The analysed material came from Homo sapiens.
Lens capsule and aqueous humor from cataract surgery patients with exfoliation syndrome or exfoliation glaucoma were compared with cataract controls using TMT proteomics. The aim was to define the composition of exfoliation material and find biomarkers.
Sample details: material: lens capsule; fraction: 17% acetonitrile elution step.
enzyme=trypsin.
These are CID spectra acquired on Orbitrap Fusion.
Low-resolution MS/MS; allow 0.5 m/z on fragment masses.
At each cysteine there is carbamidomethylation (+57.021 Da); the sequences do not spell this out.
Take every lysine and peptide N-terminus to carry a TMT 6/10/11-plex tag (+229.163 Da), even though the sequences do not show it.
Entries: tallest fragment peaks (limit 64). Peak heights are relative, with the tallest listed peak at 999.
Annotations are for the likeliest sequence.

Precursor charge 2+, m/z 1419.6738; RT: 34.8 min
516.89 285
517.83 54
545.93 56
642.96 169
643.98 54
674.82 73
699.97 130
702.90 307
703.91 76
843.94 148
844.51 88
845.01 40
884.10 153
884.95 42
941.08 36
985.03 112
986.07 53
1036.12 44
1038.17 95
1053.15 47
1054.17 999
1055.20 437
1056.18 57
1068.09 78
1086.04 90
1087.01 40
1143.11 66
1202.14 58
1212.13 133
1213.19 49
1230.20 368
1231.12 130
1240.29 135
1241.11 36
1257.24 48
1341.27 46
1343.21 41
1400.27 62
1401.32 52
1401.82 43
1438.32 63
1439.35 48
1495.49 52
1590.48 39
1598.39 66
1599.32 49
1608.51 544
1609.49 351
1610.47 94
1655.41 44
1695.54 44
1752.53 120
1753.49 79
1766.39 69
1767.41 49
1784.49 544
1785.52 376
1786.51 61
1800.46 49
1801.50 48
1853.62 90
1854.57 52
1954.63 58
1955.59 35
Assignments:
516.89	b3
517.83	b3 M+1
642.96	y4
643.98	y4 M+1
674.82	a5
699.97	y5
702.90	b5
703.91	b5 M+1
884.10	y7
884.95	y7 M+1
941.08	y8
985.03	b8
986.07	b8 M+1
1036.12	y9-H2O
1054.17	y9
1055.20	y9 M+1
1068.09	b9-H2O
1086.04	b9
1087.01	b9 M+1
1143.11	b10
1202.14	a11
1212.13	b11-H2O
1230.20	b11
1231.12	b11 M+1
1240.29	y11
1241.11	y11 M+1
1341.27	y12
1343.21	b12
1400.27	b13
1401.32	b13 M+1
1438.32	y13
1439.35	y13 M+1
1495.49	y14
1590.48	y15-H2O
1598.39	b15
1599.32	b15 M+1
1608.51	y15
1609.49	y15 M+1
1655.41	b16
1695.54	y16
1752.53	y17
1753.49	y17 M+1
1766.39	b17-H2O
1784.49	b17
1785.52	b17 M+1
1853.62	y18
1854.57	y18 M+1
1954.63	b19
1955.59	b19 M+1
Best candidate: GDDGEPGQTGSP[Oxidation]GPTGEP[Oxidation]GPSGPP[Oxidation]GK (prob. 70%)